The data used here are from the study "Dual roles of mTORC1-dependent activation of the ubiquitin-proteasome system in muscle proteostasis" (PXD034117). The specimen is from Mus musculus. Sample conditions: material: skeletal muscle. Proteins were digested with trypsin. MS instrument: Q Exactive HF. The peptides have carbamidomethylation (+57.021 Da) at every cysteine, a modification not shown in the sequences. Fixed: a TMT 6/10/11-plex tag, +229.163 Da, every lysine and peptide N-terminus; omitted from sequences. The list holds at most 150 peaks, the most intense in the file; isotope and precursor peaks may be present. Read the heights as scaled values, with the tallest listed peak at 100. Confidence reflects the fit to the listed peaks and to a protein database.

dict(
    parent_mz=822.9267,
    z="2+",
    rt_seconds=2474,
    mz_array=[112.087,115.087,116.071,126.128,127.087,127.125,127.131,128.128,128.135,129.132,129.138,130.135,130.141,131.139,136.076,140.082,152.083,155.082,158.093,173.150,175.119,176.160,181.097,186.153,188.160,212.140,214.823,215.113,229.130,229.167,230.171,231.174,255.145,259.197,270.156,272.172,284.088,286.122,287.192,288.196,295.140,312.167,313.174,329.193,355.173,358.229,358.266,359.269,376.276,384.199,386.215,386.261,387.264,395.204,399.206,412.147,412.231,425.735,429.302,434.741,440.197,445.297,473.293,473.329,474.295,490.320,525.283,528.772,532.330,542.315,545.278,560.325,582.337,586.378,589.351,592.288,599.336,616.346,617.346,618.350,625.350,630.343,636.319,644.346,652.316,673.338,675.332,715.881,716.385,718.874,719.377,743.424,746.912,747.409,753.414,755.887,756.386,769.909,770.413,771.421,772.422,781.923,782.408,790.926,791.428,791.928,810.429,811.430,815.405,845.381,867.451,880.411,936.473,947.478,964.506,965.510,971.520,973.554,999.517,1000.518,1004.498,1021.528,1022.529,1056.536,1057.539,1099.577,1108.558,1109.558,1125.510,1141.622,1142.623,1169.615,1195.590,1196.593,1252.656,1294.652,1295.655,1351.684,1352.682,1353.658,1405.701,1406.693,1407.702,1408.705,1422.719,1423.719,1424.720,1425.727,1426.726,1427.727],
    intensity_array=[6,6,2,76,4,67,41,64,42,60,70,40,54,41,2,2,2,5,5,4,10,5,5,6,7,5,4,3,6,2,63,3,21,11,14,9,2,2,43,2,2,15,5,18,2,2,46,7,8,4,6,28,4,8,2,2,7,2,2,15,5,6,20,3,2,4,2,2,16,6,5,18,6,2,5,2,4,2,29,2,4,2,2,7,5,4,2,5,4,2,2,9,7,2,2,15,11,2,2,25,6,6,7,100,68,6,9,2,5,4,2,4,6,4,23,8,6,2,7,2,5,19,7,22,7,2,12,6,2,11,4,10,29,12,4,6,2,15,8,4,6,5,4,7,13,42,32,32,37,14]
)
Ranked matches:
- GVSSGPGPMGLM(ox)GPR - 98%
PTMs: oxidation on M12
Calculated monoisotopic mass: 1643.8326 Da
Share of listed intensity explained: 74%
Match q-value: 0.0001
Taxon: Mus musculus
Order not fixed by the main ion series: P6-G7, P8-M9
Peak labels:
- Imm-R-NH3, 112.087
- tag reporter, 126.128
- tag reporter, 127.125
- tag reporter, 127.131
- tag reporter, 128.128
- tag reporter, 128.135
- tag reporter, 129.132
- tag reporter, 129.138
- tag reporter, 130.135
- tag reporter, 130.141
- tag reporter, 131.139
- y1-NH3, 158.093
- y1, 175.119
- whole tag, 230.171
- whole tag 13C, 231.174
- y2-NH3, 255.145
- a1, 259.197
- y2, 272.172
- internal GPM, 286.122
- b1, 287.192
- b1 13C, 288.196
- y3-NH3, 312.167
- y3, 329.193
- a2, 358.266
- a2 13C, 359.269
- b2, 386.261
- b2 13C, 387.264
- internal PMGL, 399.206
- y4-CH4SO, 412.231
- internal PGPMG, 440.197
- a3, 445.297
- b3, 473.293
- b3 13C, 474.295
- a4, 532.330
- b4-H2O, 542.315
- b4, 560.325
- y6-CH4SO, 582.337
- a5, 589.351
- b5-H2O, 599.336
- b5, 617.346
- b5 13C, 618.350
- a7, 743.424
- b7-H2O, 753.414
- b7, 771.421
- b7 13C, 772.422
- prec-CH4SO^2+, 790.926
- prec-CH4SO^2+ 13C, 791.428
- prec-CH4SO^2+ 13C2, 791.928
- y8-CH4SO, 810.429
- y8-CH4SO 13C, 811.430
- y9-CH4SO, 867.451
- y10-CH4SO, 964.506
- y10-CH4SO 13C, 965.510
- a9, 971.520
- b9, 999.517
- b9 13C, 1000.518
- y11-CH4SO, 1021.528
- y11-CH4SO 13C, 1022.529
- b10, 1056.536
- b10 13C, 1057.539
- y12-CH4SO, 1108.558
- y12-CH4SO 13C, 1109.558
- a11, 1141.622
- a11 13C, 1142.623
- b11, 1169.615
- y13-CH4SO, 1195.590
- y13-CH4SO 13C, 1196.593
- b12-CH4SO, 1252.656
- y14-CH4SO, 1294.652
- y14-CH4SO 13C, 1295.655